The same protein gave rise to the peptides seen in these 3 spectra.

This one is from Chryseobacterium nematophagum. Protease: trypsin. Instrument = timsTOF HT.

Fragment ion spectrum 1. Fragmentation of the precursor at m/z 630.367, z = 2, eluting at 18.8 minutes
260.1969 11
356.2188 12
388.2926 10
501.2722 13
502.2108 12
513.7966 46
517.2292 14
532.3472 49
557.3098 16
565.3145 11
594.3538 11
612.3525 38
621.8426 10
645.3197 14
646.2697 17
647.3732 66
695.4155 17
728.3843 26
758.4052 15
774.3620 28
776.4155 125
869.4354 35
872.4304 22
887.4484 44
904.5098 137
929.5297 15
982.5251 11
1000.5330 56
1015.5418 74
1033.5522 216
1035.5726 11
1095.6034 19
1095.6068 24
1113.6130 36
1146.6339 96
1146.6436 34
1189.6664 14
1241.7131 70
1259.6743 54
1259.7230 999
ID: LLEKEDGSKIK
Est. probability: 99%
Peak labels:
- 1259.7230: precursor
- 1033.5522: y9
- 904.5098: y8
- 776.4155: y7
- 1146.6339: y10
- 1015.5418: y9-H2O
- 647.3732: y6
- 1000.5330: b9
- 532.3472: y5
- 1113.6130: b10
- 728.3843: b6
- 872.4304: b8
- 1095.6034: b10-H2O
- 557.3098: b10(2+)
- 758.4052: y7-H2O
- 502.2108: internal EKED
- 356.2188: b3
- 982.5251: b9-H2O
- 565.3145: y10-NH3(2+)
- 260.1969: y2
- 388.2926: y3

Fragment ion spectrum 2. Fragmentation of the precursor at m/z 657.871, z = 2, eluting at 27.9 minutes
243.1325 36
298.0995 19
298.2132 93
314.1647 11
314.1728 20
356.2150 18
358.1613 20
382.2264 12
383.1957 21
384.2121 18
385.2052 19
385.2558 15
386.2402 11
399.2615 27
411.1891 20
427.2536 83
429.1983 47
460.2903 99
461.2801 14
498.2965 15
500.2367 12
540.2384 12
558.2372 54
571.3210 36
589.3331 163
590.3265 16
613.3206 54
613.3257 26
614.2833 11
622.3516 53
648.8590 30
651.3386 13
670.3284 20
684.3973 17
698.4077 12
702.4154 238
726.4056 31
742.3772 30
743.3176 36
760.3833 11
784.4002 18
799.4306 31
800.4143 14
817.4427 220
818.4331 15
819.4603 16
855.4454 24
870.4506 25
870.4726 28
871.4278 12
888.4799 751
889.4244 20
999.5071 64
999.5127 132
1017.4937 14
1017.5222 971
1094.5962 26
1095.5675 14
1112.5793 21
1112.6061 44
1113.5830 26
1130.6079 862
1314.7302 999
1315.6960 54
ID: ALIEADIEGQKK
Est. probability: 99%
Peak labels:
- 1314.7302: precursor
- 1017.5222: y9
- 1130.6079: y10
- 888.4799: y8
- 702.4154: y6
- 817.4427: y7
- 589.3331: y5
- 999.5127: y9-H2O
- 460.2903: y4
- 298.2132: b3
- 427.2536: b4
- 613.3206: b6
- 622.3516: y11(2+)
- 429.1983: internal IEAD
- 1112.6061: y10-H2O
- 243.1325: internal IE
- 571.3210: y5-H2O
- 799.4306: y7-H2O
- 726.4056: b7
- 648.8590: precursor-H2O(2+)
- 870.4726: y8-H2O
- 399.2615: a4
- 1113.5830: y10-NH3
- 855.4454: b8
- 314.1728: internal IEA
- 358.1613: internal DIE
- 385.2558: y3-H2O
- 498.2965: b5
- 800.4143: y7-NH3
- 698.4077: a7
- 386.2402: y3-NH3

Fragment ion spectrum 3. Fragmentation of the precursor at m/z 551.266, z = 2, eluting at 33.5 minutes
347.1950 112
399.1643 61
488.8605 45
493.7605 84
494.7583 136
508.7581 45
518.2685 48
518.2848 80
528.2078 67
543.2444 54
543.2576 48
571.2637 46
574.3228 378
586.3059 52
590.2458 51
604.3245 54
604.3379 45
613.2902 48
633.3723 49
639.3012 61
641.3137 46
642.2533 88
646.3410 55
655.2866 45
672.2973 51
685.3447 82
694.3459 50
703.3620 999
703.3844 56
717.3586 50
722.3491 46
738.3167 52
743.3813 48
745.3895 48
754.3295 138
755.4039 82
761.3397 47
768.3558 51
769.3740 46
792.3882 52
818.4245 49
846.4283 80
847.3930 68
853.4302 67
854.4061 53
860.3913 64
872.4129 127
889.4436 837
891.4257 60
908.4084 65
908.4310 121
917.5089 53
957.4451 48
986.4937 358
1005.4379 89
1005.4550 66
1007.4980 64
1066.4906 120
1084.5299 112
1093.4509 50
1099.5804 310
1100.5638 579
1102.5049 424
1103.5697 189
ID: DPWENIEAK
Est. probability: 99%
Peak labels:
- 703.3620: y6
- 889.4436: y7
- 574.3228: y5
- 986.4937: y8
- 872.4129: y7-NH3
- 347.1950: y3
- 642.2533: b5
- 493.7605: y8(2+)
- 685.3447: y6-H2O
- 528.2078: b4
- 399.1643: b3
- 738.3167: b6-NH3
- 543.2576: internal WENI

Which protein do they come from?
Small ribosomal subunit protein bS1 (D1631_12990, A0A3M7L991).

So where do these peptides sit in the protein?
ALIEADIEGQKK (203-214), DPWENIEAK (383-391), LLEKEDGSKIK (514-524).

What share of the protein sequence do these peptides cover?
5% coverage, from 32 of 595 residues.